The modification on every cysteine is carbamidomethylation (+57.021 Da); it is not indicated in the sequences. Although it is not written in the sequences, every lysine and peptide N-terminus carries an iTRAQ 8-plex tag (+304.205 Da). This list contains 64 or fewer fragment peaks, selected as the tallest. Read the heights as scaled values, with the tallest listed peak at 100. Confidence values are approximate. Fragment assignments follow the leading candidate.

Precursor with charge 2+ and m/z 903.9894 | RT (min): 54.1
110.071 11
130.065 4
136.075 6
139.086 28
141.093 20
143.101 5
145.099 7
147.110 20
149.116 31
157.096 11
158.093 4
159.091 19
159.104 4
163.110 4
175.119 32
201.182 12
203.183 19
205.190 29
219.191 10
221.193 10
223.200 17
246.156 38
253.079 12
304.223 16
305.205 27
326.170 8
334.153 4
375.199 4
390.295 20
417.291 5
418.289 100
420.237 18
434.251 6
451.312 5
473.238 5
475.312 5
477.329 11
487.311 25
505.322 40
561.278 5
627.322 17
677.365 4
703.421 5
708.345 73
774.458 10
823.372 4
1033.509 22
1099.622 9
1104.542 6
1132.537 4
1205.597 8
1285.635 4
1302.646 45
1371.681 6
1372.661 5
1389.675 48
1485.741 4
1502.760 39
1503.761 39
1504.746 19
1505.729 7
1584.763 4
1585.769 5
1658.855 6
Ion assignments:
y1-NH3 158.093
imm(W) 159.091
y1 175.119
y2 246.156
internal-PLD 326.170
internal-FW 334.153
y3 375.199
a1 390.295
b1 418.289
internal-PLDF 473.238
a2 477.329
b2-H2O 487.311
b2 505.322
y4 561.278
b4 703.421
y5 708.345
b5 774.458
y6 823.372
y8 1033.509
b8 1099.622
y9 1104.542
y10 1205.597
y11 1302.646
y12-H2O 1371.681
y12-NH3 1372.661
y12 1389.675
Hits:
1. LSPTAPLDFWEAR	0.99
Mods: only the fixed ones
Formula: C77[13C]7H127N20[15N]O23
Precursor error: +1.3 ppm
Intensity explained: 53%
Cleavages seen: 11 of 12
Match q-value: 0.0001
Cleavage: one end was not made by the enzyme
Residues the ladder does not order: P6-L7

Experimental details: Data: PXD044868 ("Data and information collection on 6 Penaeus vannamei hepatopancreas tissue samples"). Taxon: Penaeus vannamei. Recorded for this sample: material: hepatopancreas; treatment: white spot syndrome virus infection; time: 12 h post infection. Proteins were proteolysed with trypsin. The experiment used Q Exactive HF as its mass spectrometer.